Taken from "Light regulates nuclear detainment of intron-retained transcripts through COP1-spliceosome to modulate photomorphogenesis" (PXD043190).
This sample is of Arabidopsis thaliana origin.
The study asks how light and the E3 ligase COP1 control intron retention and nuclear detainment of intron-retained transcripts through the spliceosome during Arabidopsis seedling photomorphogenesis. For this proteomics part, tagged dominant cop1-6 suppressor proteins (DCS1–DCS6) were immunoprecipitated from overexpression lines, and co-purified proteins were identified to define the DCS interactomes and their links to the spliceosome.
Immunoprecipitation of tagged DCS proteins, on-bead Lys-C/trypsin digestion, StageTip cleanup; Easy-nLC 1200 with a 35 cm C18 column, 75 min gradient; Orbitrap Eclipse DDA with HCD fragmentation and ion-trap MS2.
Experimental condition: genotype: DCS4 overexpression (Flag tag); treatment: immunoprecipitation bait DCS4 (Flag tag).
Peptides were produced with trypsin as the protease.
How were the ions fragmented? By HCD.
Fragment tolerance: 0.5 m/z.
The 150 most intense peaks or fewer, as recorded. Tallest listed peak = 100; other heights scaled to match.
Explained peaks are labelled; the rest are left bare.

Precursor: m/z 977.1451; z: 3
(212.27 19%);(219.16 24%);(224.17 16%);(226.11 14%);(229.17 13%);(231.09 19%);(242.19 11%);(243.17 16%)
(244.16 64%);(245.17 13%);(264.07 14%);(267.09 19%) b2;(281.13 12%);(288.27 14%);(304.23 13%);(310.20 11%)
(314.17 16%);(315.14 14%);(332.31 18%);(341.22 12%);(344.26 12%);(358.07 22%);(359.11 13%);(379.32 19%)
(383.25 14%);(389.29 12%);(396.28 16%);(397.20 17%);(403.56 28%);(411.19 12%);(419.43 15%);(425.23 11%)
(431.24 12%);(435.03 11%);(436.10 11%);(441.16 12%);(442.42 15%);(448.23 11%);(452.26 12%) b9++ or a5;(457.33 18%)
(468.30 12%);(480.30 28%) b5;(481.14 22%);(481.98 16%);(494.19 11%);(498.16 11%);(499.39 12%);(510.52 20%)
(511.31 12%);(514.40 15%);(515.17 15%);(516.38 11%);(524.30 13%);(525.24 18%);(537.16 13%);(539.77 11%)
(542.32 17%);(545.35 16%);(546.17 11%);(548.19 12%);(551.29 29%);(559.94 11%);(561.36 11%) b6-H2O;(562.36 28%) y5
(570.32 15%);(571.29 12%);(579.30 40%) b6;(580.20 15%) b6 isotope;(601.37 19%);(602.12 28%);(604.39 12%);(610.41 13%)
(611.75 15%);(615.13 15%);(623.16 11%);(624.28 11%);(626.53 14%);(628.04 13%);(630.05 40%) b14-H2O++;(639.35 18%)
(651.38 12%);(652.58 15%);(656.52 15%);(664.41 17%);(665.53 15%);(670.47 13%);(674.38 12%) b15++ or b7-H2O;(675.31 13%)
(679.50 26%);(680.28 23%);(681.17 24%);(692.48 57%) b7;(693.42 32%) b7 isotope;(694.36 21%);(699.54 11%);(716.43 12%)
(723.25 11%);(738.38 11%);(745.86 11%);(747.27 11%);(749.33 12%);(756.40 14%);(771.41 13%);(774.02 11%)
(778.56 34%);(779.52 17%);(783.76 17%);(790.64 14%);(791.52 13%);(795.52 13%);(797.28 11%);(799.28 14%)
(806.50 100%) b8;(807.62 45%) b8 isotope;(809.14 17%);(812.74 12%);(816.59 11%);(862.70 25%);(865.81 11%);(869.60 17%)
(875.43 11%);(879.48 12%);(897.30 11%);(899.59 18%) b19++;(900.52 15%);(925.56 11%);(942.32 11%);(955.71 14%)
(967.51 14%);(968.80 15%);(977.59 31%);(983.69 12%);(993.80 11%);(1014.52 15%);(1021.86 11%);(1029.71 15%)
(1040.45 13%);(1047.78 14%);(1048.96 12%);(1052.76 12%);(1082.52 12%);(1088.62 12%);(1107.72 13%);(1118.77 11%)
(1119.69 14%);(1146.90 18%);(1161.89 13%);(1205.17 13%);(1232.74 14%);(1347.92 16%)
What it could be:
1) HEGGVVINPGSATGAYSSINQDVNPSFVL [99%]
Molecular formula: C128H197N35O44
Calculated monoisotopic mass: 2928.4254 Da
Share of listed intensity explained: 18%
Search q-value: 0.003
Protein match: Vacuolar protein sorting-associated protein 29 (VPS29, Q9STT2)
Protein positions: 125-153
Organism: Arabidopsis thaliana
Measured neutral mass: 2928.413 Da
Order not fixed by the main ion series: H1-E2, G3-V5, P9-I19, N20-N24, P25-L29